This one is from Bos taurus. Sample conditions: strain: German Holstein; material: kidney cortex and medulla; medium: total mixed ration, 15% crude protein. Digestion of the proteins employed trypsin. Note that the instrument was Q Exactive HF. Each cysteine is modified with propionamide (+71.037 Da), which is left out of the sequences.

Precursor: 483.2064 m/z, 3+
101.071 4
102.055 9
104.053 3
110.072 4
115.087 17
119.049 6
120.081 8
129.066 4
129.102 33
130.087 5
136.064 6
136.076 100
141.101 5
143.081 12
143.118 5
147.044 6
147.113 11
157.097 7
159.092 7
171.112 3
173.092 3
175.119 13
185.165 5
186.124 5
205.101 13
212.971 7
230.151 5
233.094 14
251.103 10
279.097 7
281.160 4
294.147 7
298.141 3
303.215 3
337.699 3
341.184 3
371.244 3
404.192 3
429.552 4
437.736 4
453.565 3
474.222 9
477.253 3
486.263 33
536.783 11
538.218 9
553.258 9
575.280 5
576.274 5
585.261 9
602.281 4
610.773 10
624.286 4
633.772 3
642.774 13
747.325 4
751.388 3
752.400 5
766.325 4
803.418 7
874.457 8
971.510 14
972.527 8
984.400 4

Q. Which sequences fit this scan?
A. YDGKW[Dioxidation]EVDEM[Oxidation]K 90%

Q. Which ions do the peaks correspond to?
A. 102.055 = imm E, 104.053 = imm M, 129.102 = y1-H2O+, 130.087 = y1-NH3+, 136.076 = imm Y, 147.113 = y1+, 159.092 = imm W, 230.151 = y2-CH4SO+, 251.103 = a2+, 279.097 = b2+, 294.147 = y2+, 404.192 = internal-GKW[Dioxidation], 474.222 = y4-CH4SO+, 538.218 = y4+, 553.258 = y9-CH4SO++, 575.280 = internal-KW[Dioxidation]EV, 585.261 = y9++, 610.773 = y10-CH4SO++, 633.772 = y10-H2O++, 642.774 = y10++, 766.325 = y6+, 984.400 = y7+